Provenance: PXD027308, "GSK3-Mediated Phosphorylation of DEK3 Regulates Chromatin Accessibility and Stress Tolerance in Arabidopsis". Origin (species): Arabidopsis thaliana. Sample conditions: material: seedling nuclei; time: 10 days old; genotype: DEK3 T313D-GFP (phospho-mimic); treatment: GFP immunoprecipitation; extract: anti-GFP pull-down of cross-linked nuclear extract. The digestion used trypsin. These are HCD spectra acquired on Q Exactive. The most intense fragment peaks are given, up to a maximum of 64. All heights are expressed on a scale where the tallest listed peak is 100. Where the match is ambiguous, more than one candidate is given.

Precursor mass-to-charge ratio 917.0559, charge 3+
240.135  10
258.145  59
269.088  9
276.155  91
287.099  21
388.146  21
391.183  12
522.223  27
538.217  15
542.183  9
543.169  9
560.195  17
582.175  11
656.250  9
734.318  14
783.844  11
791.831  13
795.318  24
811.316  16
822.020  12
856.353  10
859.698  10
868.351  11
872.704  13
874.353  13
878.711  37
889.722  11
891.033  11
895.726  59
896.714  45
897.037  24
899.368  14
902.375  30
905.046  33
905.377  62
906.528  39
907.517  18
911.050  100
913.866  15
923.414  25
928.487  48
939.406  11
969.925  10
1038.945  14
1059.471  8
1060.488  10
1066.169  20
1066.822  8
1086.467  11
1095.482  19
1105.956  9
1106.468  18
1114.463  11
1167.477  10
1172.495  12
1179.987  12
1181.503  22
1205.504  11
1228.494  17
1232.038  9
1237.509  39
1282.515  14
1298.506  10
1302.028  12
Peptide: DGNTGDIKEEGTLVDEDKGTDMDEK plus a potassium ion in place of a proton (+37.956 Da), site not determined
Match confidence: strong, 90%
Other possibilities: -
Peak assignments: 911.050 (precursor-H2O+++), 276.155 (y(2)+), 258.145 (y(2)-H2O+), 1237.509 (b(23)++), 878.711 (y(24)+++), 522.223 (y(4)+), 923.414 (y(8)+), 795.318 (y(7)+), 1181.503 (y(21)++), 287.099 (b(3)+), 388.146 (b(4)+), 1095.482 (y(19)++), 1228.494 (b(23)-H2O++), 560.195 (b(6)+), 913.866 (b(17)++), 1282.515 (y(11)+), 1038.945 (y(18)++), 734.318 (b(14)++), 791.831 (b(15)++), 1179.987 (b(22)++), 1172.495 (y(21)-H2O++), 391.183 (y(3)+), 1302.028 (b(24)++), 1086.467 (y(19)-H2O++), 1114.463 (b(21)++), 859.698 (y(23)+++), 1167.477 (y(10)+), 856.353 (b(16)++), 1232.038 (y(22)++), 542.183 (b(6)-H2O+), 543.169 (b(6)-NH3+), 656.250 (b(7)-NH3+), 269.088 (b(3)-H2O+), 1105.956 (b(21)-NH3++)